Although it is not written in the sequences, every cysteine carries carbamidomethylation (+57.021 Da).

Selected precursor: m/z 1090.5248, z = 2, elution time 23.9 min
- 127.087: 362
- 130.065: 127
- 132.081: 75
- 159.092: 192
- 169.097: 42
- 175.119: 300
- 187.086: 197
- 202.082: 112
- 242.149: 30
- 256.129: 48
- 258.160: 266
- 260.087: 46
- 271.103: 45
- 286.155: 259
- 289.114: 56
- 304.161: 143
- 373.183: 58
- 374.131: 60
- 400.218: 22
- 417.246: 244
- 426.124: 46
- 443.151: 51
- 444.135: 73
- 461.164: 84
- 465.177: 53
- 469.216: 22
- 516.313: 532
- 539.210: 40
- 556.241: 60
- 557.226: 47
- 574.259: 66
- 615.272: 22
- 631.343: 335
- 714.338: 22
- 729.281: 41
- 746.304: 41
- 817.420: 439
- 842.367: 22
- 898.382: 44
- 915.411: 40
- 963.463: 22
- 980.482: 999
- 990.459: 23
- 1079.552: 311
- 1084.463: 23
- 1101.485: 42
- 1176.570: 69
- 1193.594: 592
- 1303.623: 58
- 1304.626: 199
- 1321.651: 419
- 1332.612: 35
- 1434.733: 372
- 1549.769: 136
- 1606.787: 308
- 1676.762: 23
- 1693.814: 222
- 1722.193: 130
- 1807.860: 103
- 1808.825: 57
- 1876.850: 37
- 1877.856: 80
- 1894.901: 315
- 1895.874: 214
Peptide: VWSNSGDLQNVYWDVLER, firm
Mods: none
Elemental formula: C98H142N26O31
Error: +0.7 ppm
Bonds covered: 16 of 17
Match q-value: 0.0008
Observed mass: 2179.035 Da
Residues the ladder does not order: V1-W2
Assignments:
- 127.087: 362 [unknown]
- 130.065: 127 [unknown]
- 132.081: 75 [unknown]
- 159.092: 192 [imm W]
- 169.097: 42 [unknown]
- 175.119: 300 [y1+]
- 187.086: 197 [unknown]
- 202.082: 112 [int. SN]
- 242.149: 30 [int. LQ]
- 256.129: 48 [unknown]
- 258.160: 266 [a2+]
- 260.087: 46 [int. SGD]
- 271.103: 45 [int. SNS-H2O]
- 286.155: 259 [b2+]
- 289.114: 56 [int. SNS]
- 304.161: 143 [y2+]
- 373.183: 58 [b3+]
- 374.131: 60 [int. NSGD]
- 400.218: 22 [y3-NH3+]
- 417.246: 244 [y3+]
- 426.124: 46 [unknown]
- 443.151: 51 [unknown]
- 444.135: 73 [unknown]
- 461.164: 84 [unknown]
- 465.177: 53 [int. YWD]
- 469.216: 22 [b4-H2O+]
- 516.313: 532 [y4+]
- 539.210: 40 [unknown]
- 556.241: 60 [unknown]
- 557.226: 47 [unknown]
- 574.259: 66 [b5+]
- 615.272: 22 [unknown]
- 631.343: 335 [y5+]
- 714.338: 22 [unknown]
- 729.281: 41 [b7-NH3+]
- 746.304: 41 [b7+]
- 817.420: 439 [y6+]
- 842.367: 22 [b8-NH3+]
- 898.382: 44 [unknown]
- 915.411: 40 [unknown]
- 963.463: 22 [y7-NH3+]
- 980.482: 999 [y7+]
- 990.459: 23 [unknown]
- 1079.552: 311 [y8+]
- 1084.463: 23 [b10-NH3+]
- 1101.485: 42 [b10+]
- 1176.570: 69 [y9-NH3+]
- 1193.594: 592 [y9+]
- 1303.623: 58 [unknown]
- 1304.626: 199 [y10-NH3+]
- 1321.651: 419 [y10+]
- 1332.612: 35 [unknown]
- 1434.733: 372 [y11+]
- 1549.769: 136 [y12+]
- 1606.787: 308 [y13+]
- 1676.762: 23 [unknown]
- 1693.814: 222 [y14+]
- 1722.193: 130 [unknown]
- 1807.860: 103 [y15+]
- 1808.825: 57 [unknown]
- 1876.850: 37 [unknown]
- 1877.856: 80 [y16-NH3+]
- 1894.901: 315 [y16+]
- 1895.874: 214 [unknown]

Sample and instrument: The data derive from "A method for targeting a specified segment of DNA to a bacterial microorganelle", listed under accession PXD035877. Taxonomy: Escherichia coli. Sample conditions: strain: JW0336 (Keio collection, lacI deletion); material: affinity-purified Pdu microcompartments; treatment: L-arabinose induction; dose: 0.4% L-arabinose; time: 1 h induction; medium: M9 minimal medium with 0.2% glucose; extract: SDS-PAGE gel band tryptic digest; method: nanoLC C18, solariX XR FT-ICR, HCD MS/MS. Enzyme: trypsin. Fragmentation type: HCD.